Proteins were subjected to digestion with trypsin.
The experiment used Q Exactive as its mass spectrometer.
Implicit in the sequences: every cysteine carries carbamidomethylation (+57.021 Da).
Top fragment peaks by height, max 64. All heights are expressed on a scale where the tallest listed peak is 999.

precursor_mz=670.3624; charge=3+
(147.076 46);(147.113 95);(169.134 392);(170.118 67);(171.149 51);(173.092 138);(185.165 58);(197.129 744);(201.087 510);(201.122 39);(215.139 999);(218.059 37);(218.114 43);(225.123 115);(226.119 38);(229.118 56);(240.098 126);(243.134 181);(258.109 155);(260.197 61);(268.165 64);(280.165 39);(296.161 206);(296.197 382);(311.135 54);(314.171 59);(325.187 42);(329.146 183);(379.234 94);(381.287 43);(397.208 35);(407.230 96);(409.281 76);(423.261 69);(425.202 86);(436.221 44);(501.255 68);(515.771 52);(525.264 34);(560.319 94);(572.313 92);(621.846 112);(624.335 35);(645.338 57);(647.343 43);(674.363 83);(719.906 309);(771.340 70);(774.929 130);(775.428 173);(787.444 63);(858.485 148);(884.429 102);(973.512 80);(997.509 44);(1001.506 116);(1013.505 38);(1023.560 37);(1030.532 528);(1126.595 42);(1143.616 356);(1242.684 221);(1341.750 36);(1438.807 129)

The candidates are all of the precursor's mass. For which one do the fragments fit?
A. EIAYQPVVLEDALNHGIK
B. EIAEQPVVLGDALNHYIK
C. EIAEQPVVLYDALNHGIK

B fits best.

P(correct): 0.99
Ions assigned: 147.113 is y1+, 260.197 is y2+, 423.261 is y3+, 560.319 is y4+, 674.363 is y5+, 787.444 is y6+, 858.485 is y7+, 973.512 is y8+, 1030.532 is y9+, 515.771 is y9++, 1143.616 is y10+, 572.313 is y10++, 1242.684 is y11+, 621.846 is y11++, 1341.750 is y12+, 1438.807 is y13+, 719.906 is y13++, 243.134 is b2+, 314.171 is b3+, 1013.505 is y9-NH3+, 1126.595 is y10-NH3+, 774.929 is y14-H2O++, 775.428 is y14-NH3++, 225.123 is b2-H2O+, 296.161 is b3-H2O+, 425.202 is b4-H2O+, 215.139 is a2+, 169.134 is internal-PV-CO, 173.092 is internal-AE-CO, 197.129 is internal-PV, 201.087 is internal-AE, 226.119 is internal-QP, 240.098 is internal-EQ-H2O, 258.109 is internal-EQ, 296.197 is internal-PVV, 311.135 is internal-AEQ-H2O, 325.187 is internal-QPV, 329.146 is internal-AEQ, 409.281 is internal-PVVL